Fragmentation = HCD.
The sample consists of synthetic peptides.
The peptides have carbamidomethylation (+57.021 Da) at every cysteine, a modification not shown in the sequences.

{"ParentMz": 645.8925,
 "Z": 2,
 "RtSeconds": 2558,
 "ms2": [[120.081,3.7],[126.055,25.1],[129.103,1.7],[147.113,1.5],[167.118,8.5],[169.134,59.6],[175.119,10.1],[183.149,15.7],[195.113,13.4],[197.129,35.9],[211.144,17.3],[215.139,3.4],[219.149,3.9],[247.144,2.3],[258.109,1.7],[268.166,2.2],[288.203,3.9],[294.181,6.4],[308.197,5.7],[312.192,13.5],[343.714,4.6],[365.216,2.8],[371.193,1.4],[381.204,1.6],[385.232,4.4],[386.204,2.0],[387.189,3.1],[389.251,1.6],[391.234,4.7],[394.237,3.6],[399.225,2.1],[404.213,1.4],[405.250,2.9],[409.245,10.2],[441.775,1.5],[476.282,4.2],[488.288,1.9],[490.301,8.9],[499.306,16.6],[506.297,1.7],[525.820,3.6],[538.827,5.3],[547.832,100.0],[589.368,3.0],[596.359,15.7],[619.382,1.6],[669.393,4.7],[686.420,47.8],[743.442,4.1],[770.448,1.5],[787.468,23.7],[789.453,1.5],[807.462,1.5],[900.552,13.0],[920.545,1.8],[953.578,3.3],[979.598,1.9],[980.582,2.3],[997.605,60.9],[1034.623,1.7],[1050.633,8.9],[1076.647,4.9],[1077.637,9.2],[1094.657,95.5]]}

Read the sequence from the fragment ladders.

The precursor's neutral mass is 1289.770 Da, given m/z 645.8925 and charge 2+.

y ions in order from the C-terminus, measured from water plus a proton (19.018):
y1 175.119: +156.101 = R
y2 288.203: +113.084 = L/I
y3 389.251: +101.048 = T
y4 476.282: +87.031 = S
y5 589.368: +113.086 = L/I
y6 686.420: +97.052 = P
y7 787.468: +101.048 = T
y8 900.552: +113.084 = L/I
y9 997.605: +97.053 = P
y10 1094.657: +97.052 = P
From the final y ion to the full peptide (MH+): 196.12 = perhaps P + V (order unknown)

The b-ion series, read from the N-terminus, with a start of 1.007 (one proton):
b2 197.129: +196.122 = perhaps P + V (order unknown)
b3 294.181: +97.052 = P
b4 391.234: +97.053 = P

Together the steps give [196.122]PPLTPLSTLR, with each open stretch written as its mass. Leu and Ile weigh the same, so both are written L.

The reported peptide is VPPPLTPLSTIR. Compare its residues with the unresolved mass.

Gap 196.122 -> VP (196.121)
Its calculated mass is 1289.771 Da, and the precursor gives 1289.770.

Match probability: 0.99
Peak annotations: 167.118 -> internal PP-CO, 169.134 -> a2, 175.119 -> y1, 183.149 -> internal PL-CO, 195.113 -> internal PP, 197.129 -> b2, 211.144 -> internal PL, 215.139 -> internal LT, 288.203 -> y2, 294.181 -> b3, 308.197 -> internal PPL, 312.192 -> internal PLT, 343.714 -> y6++, 385.232 -> y7-H2O++, 389.251 -> y3, 391.234 -> b4, 394.237 -> y7++, 399.225 -> internal TPLS, 405.250 -> internal PPPL, 409.245 -> internal PPLT, 441.775 -> y8-H2O++, 476.282 -> y4, 490.301 -> y9-H2O++, 499.306 -> y9++, 506.297 -> internal PPPLT, 538.827 -> y10-H2O++, 547.832 -> y10++, 589.368 -> y5, 596.359 -> y11++, 619.382 -> internal PPLTPL, 669.393 -> y6-NH3, 686.420 -> y6, 770.448 -> y7-NH3, 787.468 -> y7, 900.552 -> y8, 979.598 -> y9-H2O, 980.582 -> y9-NH3, 997.605 -> y9, 1076.647 -> y10-H2O, 1077.637 -> y10-NH3, 1094.657 -> y10